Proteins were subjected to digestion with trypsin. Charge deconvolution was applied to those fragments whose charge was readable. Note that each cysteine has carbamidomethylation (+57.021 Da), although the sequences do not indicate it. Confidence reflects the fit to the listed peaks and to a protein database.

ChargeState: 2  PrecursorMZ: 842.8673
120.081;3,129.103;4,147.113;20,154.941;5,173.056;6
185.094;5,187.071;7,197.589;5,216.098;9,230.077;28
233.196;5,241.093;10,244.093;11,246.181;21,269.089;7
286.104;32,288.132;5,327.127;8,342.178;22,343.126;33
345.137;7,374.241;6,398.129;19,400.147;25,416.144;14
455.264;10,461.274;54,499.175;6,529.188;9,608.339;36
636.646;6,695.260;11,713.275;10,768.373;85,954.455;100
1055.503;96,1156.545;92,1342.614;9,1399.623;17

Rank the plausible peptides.
NGNGGETTWCFSQVK, strong

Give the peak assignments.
[(120.081, "immonium F"), (129.103, "y(1)-H2O"), (147.113, "y(1)"), (187.071, "internal GE"), (216.098, "internal SQ"), (244.093, "internal GGE"), (246.181, "y(2)"), (269.089, "b(3)-NH3"), (374.241, "y(3)"), (461.274, "y(4)"), (608.339, "y(5)"), (768.373, "y(6)"), (954.455, "y(7)"), (1055.503, "y(8)"), (1156.545, "y(9)"), (1342.614, "y(11)"), (1399.623, "y(12)")]

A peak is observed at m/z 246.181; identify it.
Ion y(2) is the peak at m/z 246.181: the last 2 residues (VK), charge 1+.

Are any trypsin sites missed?
No.

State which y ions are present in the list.
y1, y2, y3, y4, y5, y6, y7, y8, y9, y11 and y12.